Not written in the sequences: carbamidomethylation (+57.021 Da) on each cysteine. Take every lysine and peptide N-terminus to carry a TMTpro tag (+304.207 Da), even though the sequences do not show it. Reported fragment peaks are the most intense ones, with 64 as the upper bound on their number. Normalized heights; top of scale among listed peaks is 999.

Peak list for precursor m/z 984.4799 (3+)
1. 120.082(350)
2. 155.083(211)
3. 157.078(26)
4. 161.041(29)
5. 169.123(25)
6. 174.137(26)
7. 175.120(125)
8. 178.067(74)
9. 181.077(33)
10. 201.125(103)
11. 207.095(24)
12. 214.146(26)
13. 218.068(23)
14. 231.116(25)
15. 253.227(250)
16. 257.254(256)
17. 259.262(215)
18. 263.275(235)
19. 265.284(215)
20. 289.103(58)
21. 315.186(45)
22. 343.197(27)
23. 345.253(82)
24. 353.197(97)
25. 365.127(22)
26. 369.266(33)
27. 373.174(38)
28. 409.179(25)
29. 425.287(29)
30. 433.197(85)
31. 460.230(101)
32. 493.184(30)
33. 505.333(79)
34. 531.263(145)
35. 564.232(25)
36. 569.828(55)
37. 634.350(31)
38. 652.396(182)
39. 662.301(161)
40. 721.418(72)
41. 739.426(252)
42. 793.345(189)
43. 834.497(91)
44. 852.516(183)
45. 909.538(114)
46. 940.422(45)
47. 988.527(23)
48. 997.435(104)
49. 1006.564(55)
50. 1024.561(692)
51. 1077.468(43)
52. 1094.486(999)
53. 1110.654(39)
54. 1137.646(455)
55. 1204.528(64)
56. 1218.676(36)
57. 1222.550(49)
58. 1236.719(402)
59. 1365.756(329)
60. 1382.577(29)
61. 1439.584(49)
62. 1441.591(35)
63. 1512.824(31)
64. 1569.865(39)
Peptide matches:
- SLFSLGDIVEFGCQPGFMMAGNNR (high)
Modified residues: only the fixed ones
Molecular formula: C123[13C]7H200N32[15N]2O38S3
Calculated mass: 2950.4100 Da
Matched intensity: 72%
Bonds covered: 20 of 23
Source protein: Complement component receptor 1-like protein (Cr1l, A0A9J7G080)
Protein's organism: Cricetulus griseus
Interpreted peaks:
175.120	y1
460.230	y4
531.263	y5
662.301	y6
793.345	y7
940.422	y8
997.435	y9
1094.486	y10
1222.550	y11
1382.577	y12
1439.584	y13
505.333	b2
652.396	b3
739.426	b4
852.516	b5
909.538	b6
1024.561	b7
1137.646	b8
1236.719	b9
1365.756	b10
1512.824	b11
1569.865	b12
1077.468	y10-17
721.418	b4-18
834.497	b5-18
1006.564	b7-18
155.083	PG internal
201.125	SL internal
365.127	FGC internal
373.174	SLGD internal
493.184	FGCQ internal
564.232	PGFMM internal
120.082	imm F

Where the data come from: Species of origin: Cricetulus griseus. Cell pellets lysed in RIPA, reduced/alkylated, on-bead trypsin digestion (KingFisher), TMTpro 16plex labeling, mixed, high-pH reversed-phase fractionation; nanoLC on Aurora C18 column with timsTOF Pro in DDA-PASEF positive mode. Proteolysis was carried out with trypsin. Measurements were performed with timsTOF Pro as the instrument.